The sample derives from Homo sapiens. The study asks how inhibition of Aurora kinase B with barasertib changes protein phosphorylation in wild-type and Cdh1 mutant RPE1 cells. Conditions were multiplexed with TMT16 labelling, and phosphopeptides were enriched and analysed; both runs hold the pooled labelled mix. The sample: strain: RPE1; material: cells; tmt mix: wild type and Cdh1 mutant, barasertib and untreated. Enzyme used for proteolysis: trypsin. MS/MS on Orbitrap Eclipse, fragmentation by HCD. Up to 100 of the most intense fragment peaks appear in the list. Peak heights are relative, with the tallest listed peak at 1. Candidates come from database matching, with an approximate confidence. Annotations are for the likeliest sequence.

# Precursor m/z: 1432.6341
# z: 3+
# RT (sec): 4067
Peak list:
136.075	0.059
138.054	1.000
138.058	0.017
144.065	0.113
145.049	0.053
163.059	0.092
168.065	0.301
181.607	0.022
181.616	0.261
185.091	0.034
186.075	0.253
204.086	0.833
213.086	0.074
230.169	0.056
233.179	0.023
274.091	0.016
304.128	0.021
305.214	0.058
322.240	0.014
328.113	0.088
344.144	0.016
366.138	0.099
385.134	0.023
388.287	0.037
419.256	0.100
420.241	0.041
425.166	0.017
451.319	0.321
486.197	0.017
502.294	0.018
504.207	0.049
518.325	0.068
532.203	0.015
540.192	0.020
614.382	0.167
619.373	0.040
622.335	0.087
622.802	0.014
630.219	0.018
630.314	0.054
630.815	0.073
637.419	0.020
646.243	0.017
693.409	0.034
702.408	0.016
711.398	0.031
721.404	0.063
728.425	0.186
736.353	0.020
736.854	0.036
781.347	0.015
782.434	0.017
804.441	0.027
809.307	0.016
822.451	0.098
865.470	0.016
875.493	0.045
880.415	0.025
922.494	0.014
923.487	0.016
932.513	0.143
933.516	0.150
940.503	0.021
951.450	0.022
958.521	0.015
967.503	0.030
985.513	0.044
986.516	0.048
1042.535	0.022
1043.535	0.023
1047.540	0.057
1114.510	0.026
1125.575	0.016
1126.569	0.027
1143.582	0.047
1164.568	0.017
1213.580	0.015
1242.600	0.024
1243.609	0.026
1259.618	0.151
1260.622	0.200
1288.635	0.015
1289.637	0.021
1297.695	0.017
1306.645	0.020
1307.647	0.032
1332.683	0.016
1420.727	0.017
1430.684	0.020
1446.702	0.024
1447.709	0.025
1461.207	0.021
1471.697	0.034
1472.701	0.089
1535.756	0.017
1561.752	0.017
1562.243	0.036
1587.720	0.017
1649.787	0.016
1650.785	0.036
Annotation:
b1+ +[TMTpro]-N	419.26
b2+ +V	518.33
b3+ +T	619.37
b4+ +Y	782.43
b6+ +GT	940.50
b10+	1446.70
b6-H2O+	922.49
immonium Y	136.08
tag ion	305.21
b10+ isotope	1447.71
Best candidate: [TMTpro]-NVTYGTYLDDPDPDDGFNY[Phospho]K[TMTpro]QMMGILMS[Phospho]RNG (prob. 50%)
Observed mass: 4294.880 Da